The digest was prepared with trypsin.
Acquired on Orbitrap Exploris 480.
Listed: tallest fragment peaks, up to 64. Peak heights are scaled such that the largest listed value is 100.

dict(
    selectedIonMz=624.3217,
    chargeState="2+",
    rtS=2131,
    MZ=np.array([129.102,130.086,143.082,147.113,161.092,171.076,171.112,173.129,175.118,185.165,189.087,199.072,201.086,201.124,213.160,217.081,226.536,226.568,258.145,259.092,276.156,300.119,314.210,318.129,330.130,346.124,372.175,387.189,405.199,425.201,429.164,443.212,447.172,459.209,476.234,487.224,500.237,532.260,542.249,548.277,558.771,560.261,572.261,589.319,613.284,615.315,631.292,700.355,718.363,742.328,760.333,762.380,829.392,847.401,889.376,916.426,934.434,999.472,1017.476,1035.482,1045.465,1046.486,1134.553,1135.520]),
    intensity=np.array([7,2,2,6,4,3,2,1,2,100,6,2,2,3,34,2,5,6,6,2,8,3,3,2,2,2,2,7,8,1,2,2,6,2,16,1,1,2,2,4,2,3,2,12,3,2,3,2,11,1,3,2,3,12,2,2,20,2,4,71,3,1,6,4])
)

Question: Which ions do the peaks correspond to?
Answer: 129.102 is y1-H2O, 130.086 is y1-NH3, 147.113 is y1, 161.092 is internal-TS-CO, 171.076 is internal-TS-H2O, 173.129 is internal-VT-CO, 185.165 is a2, 189.087 is internal-TS, 199.072 is internal-SE-H2O, 201.086 is internal-AE, 201.124 is internal-VT, 213.160 is b2, 217.081 is internal-SE, 258.145 is y2-H2O, 259.092 is internal-EE, 276.156 is y2, 300.119 is internal-TSE-H2O, 314.210 is b3, 318.129 is internal-TSE, 330.130 is internal-AEE, 346.124 is internal-SEE, 372.175 is internal-EEL, 387.189 is y3-H2O, 405.199 is y3, 443.212 is internal-EELA, 447.172 is internal-TSEE, 459.209 is y4-NH3, 476.234 is y4, 558.771 is y10-H2O 2+, 589.319 is y5, 615.315 is p-H2O 2+, 700.355 is y6-H2O, 718.363 is y6, 829.392 is y7-H2O, 847.401 is y7, 916.426 is y8-H2O, 934.434 is y8, 1017.476 is y9-H2O, 1035.482 is y9, 1134.553 is y10

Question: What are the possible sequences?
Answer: {"LVTSEELAEEK": "99%"}

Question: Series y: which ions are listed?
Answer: y1, y2, y3, y4, y5, y6, y7, y8, y9 and y10.